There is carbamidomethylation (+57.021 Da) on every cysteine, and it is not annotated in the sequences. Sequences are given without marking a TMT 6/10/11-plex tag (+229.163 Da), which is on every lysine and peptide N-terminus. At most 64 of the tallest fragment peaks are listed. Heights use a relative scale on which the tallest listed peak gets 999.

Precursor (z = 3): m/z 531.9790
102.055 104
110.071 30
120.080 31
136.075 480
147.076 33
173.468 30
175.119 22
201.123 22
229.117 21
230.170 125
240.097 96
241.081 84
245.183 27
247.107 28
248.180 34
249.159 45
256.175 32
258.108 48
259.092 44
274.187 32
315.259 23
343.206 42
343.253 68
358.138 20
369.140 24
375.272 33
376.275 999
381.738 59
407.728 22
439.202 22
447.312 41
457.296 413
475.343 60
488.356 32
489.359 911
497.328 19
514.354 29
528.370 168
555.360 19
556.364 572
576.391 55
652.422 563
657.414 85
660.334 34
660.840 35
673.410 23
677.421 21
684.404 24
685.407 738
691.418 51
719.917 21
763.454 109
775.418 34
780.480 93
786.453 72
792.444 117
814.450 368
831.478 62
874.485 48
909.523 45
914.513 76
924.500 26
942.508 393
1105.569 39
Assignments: 376.275 (y1), 489.359 (y2), 245.183 (y2++), 652.422 (y3), 780.480 (y4), 909.523 (y5), 343.253 (b1), 457.296 (b2), 556.364 (b3), 685.407 (b4), 814.450 (b5), 942.508 (b6), 1105.569 (b7), 763.454 (y4-NH3), 924.500 (b6-H2O), 315.259 (a1), 528.370 (a3), 657.414 (a4), 786.453 (a5), 914.513 (a6), 201.123 (internal VE-CO), 229.117 (internal VE), 240.097 (internal EQ-H2O), 241.081 (internal EE-H2O), 258.108 (internal EQ), 259.092 (internal EE), 102.055 (immonium E), 136.075 (immonium Y), 230.170 (whole tag)
Sequence: LNVEEQYLK, secure, 99%
Mods: only the fixed ones
Elemental formula: C67[13C]8H122N14[15N]2O21
Mass error: -1.7 ppm
Backbone bonds with an ion: 8 of 8
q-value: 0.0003
Species: Chaetomium thermophilum
Precursor neutral mass: 1592.915 Da
Residues the ladder does not order: none

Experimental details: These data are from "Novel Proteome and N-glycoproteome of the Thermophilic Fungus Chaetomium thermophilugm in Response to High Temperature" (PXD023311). The sample was taken from Thermochaetoides thermophila. Mycelium ground in liquid nitrogen, phenol extraction, trypsin digestion, TMT-10plex labelling, high-pH reversed-phase fractionation; HILIC glycopeptide enrichment with PNGase F deglycosylation; nanoLC-MS/MS data-dependent acquisition on Orbitrap. Sample conditions: strain: CGMCC 3.17990; material: mycelium; medium: CCM medium; time: 3 days growth; temperature: 30, 50 and 55 °C mixed in one TMT set; fraction: 17. The enzyme used for digestion was trypsin. Recorded with HCD fragmentation (instrument: Q Exactive Plus).